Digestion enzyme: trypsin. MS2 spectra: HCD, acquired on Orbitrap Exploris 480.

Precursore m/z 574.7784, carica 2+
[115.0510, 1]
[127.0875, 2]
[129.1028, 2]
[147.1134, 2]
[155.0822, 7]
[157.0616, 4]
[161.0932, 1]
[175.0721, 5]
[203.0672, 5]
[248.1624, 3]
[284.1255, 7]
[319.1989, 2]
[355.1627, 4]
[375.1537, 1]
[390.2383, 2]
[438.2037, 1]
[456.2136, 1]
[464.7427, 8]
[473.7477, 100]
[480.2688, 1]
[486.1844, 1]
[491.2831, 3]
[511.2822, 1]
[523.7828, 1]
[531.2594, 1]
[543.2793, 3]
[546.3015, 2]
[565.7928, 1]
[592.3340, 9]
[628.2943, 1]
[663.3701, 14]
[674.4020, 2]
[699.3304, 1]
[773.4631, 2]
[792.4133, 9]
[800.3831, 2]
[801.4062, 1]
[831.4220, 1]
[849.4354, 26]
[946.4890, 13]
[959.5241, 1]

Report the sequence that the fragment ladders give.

The precursor sits at m/z 574.7784 with charge 2+, so the neutral mass is 1147.542 Da.

Reading from the C-terminal end, the y series starts at water plus a proton (19.018):
y1 147.1134: +128.0956 = K
y2 248.1624: +101.0490 = T
y3 319.1989: +71.0365 = A
y4 390.2383: +71.0394 = A
y5 491.2831: +101.0448 = T
y6 592.3340: +101.0509 = T
y7 663.3701: +71.0361 = A
y8 792.4133: +129.0432 = E
y9 849.4354: +57.0221 = G
y10 946.4890: +97.0536 = P
Between the last y ion and the whole peptide (MH+): 202.06 = a gap consistent with A + M, or C + V, or D + S

b ladder, starting at 1.007 for a proton, read from the N-terminus:
b2 203.0672: +202.0599 = a gap consistent with A + M, or C + V, or D + S
b? 486.1844: +283.1172 = a gap consistent with P + W

That gives [202.0599 Da]PGEATTAATK; these steps do not settle the rest.

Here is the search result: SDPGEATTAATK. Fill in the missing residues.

The gap of 202.0599 is SD, calculated 202.059.
Its calculated mass is 1147.536 Da, and the precursor gives 1147.542.

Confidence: high, 99%
Fragment ions:
internal PG-CO: 127.0875
y1-H2O: 129.1028
y1: 147.1134
internal PG: 155.0822
a2: 175.0721
b2: 203.0672
y2: 248.1624
internal PGE: 284.1255
y3: 319.1989
internal PGEA: 355.1627
y4: 390.2383
internal PGEAT: 456.2136
y10-H2O++: 464.7427
y10++: 473.7477
b5: 486.1844
y5: 491.2831
y11++: 531.2594
y6: 592.3340
y7: 663.3701
y8: 792.4133
y9-H2O: 831.4220
y9: 849.4354
y10: 946.4890